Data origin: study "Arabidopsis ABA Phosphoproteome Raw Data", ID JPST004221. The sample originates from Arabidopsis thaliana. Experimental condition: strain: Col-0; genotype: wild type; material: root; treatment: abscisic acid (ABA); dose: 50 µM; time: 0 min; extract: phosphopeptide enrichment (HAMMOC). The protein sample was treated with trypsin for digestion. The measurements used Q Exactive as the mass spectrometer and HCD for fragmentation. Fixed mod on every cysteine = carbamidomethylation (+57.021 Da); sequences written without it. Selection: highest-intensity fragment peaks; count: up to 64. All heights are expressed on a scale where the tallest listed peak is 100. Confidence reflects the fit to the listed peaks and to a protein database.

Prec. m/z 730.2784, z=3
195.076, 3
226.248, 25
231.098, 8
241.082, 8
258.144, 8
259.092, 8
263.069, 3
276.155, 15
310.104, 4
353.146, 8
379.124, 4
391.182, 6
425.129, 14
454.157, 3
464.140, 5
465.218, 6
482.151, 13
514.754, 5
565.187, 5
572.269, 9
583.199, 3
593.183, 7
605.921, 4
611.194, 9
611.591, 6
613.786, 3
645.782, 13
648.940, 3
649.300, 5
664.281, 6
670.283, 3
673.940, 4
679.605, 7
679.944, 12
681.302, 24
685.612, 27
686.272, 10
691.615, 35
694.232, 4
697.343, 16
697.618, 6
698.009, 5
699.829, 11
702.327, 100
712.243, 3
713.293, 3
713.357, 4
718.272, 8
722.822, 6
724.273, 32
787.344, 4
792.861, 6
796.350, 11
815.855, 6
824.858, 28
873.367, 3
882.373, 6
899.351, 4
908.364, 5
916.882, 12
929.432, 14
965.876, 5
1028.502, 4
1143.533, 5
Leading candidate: EESDGET[Phospho]AM[Oxidation]DVSEGHKDEK
Chance of being right: 0.75
Alternatives: EES[Phospho]DGETAM[Oxidation]DVSEGHKDEK (0.25)
Annotation for the first candidate: a2+ (231.098); b2-H2O+ (241.082); y2-H2O+ (258.144); b2+ (259.092); y2+ (276.155); y3+ (391.182); y8++ (465.218); y9++ (514.754); y10++ (572.269); y11-CH4SO++ (613.786); y11++ (645.782); y12-CH4SO++ (649.300); y12++ (681.302); precursor-H3PO4+++ (697.618); y6+ (713.357); y13-H3PO4++ (722.822); precursor-H2O+++ (724.273); y14-H3PO4++ (787.344); y15-H3PO4++ (815.855); y16-H3PO4++ (873.367); y17-H3PO4++ (916.882); y8+ (929.432); y17++ (965.876); y9+ (1028.502); y10+ (1143.533)